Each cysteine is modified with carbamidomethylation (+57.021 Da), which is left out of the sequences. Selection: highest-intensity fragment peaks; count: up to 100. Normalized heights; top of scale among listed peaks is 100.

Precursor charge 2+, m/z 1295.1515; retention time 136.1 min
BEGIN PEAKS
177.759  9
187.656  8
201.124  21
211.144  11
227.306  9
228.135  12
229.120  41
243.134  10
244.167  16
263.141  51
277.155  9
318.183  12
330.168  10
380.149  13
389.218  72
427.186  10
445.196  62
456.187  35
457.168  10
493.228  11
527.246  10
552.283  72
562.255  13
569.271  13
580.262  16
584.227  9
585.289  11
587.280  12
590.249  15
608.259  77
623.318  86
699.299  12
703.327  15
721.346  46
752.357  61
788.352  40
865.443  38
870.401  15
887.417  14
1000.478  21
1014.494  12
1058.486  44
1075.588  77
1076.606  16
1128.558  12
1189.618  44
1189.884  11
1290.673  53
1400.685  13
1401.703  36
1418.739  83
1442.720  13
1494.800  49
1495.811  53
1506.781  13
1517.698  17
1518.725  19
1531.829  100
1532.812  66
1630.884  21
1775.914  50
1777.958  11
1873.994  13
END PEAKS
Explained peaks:
m/z 201.124: y2-NH3+
m/z 211.144: internal-PI
m/z 228.135: internal-QV
m/z 243.134: internal-LE
m/z 330.168: internal-SLE
m/z 389.218: y4+
m/z 445.196: internal-SLED
m/z 456.187: b5-H2O+
m/z 457.168: b5-NH3+
m/z 552.283: y5+
m/z 569.271: b6-H2O+
m/z 587.280: b6+
m/z 623.318: y6+
m/z 699.299: b7-NH3+
m/z 752.357: y7+
m/z 865.443: y8+
m/z 1058.486: b10+
m/z 1075.588: y10+
m/z 1189.618: y11+
m/z 1290.673: y12+
m/z 1400.685: b13+
m/z 1401.703: y13-NH3+
m/z 1418.739: y13+
m/z 1531.829: y14+
m/z 1630.884: y15+
m/z 1873.994: y17+
Putative IDs:
  (carb)-QTGGSLEDQVIQTNPILEAYGNAK - 0.40
Observed mass: 2588.288 Da

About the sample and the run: Organism(s): Nematostella vectensis. The sample: material: whole polyps (3 females pooled); strain: North Carolina population; treatment: control (20 °C, normal conditions). Protein cleavage by trypsin. Which instrument and fragmentation? Q Exactive and HCD.